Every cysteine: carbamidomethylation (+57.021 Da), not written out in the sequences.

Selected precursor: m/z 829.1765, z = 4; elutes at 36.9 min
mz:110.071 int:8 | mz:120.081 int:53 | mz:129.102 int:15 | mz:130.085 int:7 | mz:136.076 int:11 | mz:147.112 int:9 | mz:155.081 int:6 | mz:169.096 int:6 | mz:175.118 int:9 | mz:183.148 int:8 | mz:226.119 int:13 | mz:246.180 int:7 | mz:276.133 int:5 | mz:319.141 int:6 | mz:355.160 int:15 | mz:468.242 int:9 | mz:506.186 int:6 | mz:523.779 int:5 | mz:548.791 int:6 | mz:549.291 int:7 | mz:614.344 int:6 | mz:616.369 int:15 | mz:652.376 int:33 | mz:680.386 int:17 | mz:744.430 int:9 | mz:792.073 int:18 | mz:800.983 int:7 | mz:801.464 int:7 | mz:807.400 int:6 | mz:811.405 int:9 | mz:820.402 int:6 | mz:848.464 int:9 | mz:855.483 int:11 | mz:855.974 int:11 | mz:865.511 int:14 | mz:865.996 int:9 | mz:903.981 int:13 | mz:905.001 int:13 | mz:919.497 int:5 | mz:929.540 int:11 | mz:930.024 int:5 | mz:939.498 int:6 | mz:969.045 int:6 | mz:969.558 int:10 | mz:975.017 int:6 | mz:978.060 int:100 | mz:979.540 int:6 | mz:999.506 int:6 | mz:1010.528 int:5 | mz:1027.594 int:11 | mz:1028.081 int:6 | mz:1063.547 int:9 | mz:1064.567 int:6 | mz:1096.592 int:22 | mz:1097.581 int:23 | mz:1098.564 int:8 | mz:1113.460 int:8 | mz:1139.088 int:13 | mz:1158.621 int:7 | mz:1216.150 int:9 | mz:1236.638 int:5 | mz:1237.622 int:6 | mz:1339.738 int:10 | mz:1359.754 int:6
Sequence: FGNSTTFQDDFVPQEIKPRQSFKPSSVVK
Match confidence: 0.99
Mods: none | Formula: C150H229N39O46 | Calculated mass: 3312.6779 Da | Error: -0.3 ppm | Explained intensity: 54% | Backbone bonds with an ion: 14 of 28 | Neutral mass: 3312.677 Da | Residues the ladder does not order: F1-N3, S4-Q8, P18-K23, P24-V27
Ion assignments: 120.081: immonium F, 129.102: y1-H2O, 130.085: y1-NH3, 147.112: y1, 226.119: internal-PQ, 246.180: y2, 276.133: internal-FQ, 319.141: b3, 355.160: internal-PQE, 506.186: internal-FQDD, 616.369: y6, 652.376: y17^3, 680.386: y12^2, 744.430: y13^2, 800.983: y14^2, 865.511: y15^2, 929.540: y16^2, 969.045: y17-H2O^2, 969.558: y17-NH3^2, 978.060: y17^2, 1027.594: y18^2, 1113.460: b10, 1158.621: y20^2, 1216.150: y21^2, 1359.754: y12

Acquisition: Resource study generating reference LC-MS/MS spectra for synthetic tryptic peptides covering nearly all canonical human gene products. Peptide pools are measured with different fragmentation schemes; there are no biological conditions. Recorded for this sample: run type: standard. MS2 fragmentation method: HCD. The peptides are synthetic standards.